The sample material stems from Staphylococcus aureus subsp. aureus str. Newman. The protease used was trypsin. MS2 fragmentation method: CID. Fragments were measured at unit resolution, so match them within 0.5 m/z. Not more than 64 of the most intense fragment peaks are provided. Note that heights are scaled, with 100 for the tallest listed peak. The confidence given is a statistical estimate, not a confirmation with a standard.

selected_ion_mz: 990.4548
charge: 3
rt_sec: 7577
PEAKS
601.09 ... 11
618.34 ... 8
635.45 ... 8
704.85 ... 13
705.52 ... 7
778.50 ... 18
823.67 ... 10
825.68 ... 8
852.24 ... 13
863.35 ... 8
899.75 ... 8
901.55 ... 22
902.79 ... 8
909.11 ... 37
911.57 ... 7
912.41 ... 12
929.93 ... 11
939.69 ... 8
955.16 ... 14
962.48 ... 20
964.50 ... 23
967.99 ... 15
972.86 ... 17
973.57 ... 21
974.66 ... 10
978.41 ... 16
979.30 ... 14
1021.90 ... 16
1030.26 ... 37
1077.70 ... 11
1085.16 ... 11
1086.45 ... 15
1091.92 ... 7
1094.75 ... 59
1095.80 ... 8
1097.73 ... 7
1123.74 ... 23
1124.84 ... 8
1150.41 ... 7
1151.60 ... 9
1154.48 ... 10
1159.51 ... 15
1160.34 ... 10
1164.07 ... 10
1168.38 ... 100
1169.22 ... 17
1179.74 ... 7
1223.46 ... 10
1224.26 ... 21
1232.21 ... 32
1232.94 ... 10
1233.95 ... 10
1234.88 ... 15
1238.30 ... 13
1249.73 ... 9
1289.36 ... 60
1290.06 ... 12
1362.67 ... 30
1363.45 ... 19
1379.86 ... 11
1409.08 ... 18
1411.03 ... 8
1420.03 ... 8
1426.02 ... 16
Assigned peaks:
  939.69 y8
  1123.74 y10
  704.85 y13 2+
  778.50 y14 2+
  852.24 y15 2+
  909.11 y16 2+
  1030.26 y18 2+
  1094.75 y19 2+
  1168.38 y20 2+
  1232.21 y21 2+
  1289.36 y22 2+
  1362.67 y23 2+
  1420.03 y24 2+
  635.45 b5
  911.57 b7
  1379.86 b23 2+
  618.34 b5-NH3
  972.86 y17 2+ or b16 2+
  1124.84 y10 isotope
Call: MNFNQFENQNFFNGNPSDTFK[Label:13C(6)15N(2)]DLGK[Label:13C(6)15N(2)]
Estimated probability: 99%
Modified residues: a heavy SILAC label on K21 and a heavy SILAC label on K25 | Chemical formula: C119[13C]12H185N31[15N]4O42S | Error: +0.2 ppm | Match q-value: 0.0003 | Precursor neutral mass: 2968.343 Da